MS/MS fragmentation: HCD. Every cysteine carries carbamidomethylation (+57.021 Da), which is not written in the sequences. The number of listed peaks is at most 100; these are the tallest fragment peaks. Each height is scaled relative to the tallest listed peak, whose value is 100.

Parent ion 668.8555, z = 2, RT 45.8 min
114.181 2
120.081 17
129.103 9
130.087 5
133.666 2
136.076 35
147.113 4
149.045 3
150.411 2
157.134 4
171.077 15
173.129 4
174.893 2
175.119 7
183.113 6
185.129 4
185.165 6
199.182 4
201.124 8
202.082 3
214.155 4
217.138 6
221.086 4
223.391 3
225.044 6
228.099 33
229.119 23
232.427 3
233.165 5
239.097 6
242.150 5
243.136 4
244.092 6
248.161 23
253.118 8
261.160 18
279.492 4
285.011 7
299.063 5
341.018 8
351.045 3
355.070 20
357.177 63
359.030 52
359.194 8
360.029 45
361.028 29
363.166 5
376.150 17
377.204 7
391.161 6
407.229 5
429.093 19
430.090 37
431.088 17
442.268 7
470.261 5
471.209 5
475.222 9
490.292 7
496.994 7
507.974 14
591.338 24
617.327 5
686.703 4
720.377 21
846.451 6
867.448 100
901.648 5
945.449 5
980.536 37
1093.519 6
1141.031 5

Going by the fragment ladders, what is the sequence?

The precursor, m/z 668.8555 with charge state 2+, has neutral mass 1335.696 Da.

y series, C-terminal end first, starting from the mass of water plus a proton (19.018):
y1 147.113: +128.095 = K
y2 248.161: +101.048 = T
y3 377.204: +129.043 = E
y4 490.292: +113.088 = L/I
y5 591.338: +101.046 = T
y6 720.377: +129.039 = E
y7 867.448: +147.071 = F
y8 980.536: +113.088 = L/I
The last y ion falls 356.17 short of MH+, which corresponds to an unresolved gap

For the b series, read from the N-terminus and start from a proton (1.007):
b2 229.119: +228.112 = a gap consistent with D + L/I, or E + V, or M + P
b3 357.177: +128.058 = Q
b4 470.261: +113.084 = L/I
b5 617.327: +147.066 = F

So far the sequence reads [228.112]QLFETLETK, with masses in place of the unread parts. L stands for leucine or isoleucine, which have the same mass.

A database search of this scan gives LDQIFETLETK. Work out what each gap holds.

LD weighs 228.111, for the gap of 228.112.
The peptide's calculated mass is 1335.692 Da.

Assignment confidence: 99%
Assigned peaks: imm(F) = 120.081, y1-H2O = 129.103, y1-NH3 = 130.087, y1 = 147.113, a2 = 201.124, b2 = 229.119, y2 = 248.161, b3 = 357.177, y3-H2O = 359.194, y3 = 377.204, a4 = 442.268, b4 = 470.261, y4 = 490.292, y5 = 591.338, b5 = 617.327, y6 = 720.377, y7 = 867.448, y8 = 980.536